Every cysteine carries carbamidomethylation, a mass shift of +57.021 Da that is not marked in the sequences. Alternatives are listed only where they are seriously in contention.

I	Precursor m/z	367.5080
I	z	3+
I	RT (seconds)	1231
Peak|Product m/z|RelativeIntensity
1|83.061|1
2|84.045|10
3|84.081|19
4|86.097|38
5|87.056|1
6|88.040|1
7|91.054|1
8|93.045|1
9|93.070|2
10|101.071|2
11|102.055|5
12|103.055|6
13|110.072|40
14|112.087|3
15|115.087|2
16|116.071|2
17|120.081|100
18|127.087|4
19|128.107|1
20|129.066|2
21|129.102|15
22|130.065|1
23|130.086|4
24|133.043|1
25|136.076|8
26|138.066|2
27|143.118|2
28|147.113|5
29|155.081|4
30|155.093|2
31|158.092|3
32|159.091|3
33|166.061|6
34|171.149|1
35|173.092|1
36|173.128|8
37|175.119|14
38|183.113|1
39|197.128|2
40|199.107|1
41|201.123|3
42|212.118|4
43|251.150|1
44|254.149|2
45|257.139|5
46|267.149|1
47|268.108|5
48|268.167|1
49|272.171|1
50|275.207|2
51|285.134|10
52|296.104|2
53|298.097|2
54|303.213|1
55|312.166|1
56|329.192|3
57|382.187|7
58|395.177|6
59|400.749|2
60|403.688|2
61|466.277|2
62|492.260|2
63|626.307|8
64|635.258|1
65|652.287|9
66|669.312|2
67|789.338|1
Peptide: none found
Neutral mass: 1099.502 Da

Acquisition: Proteolytic enzyme: trypsin. Note that fragmentation was by HCD.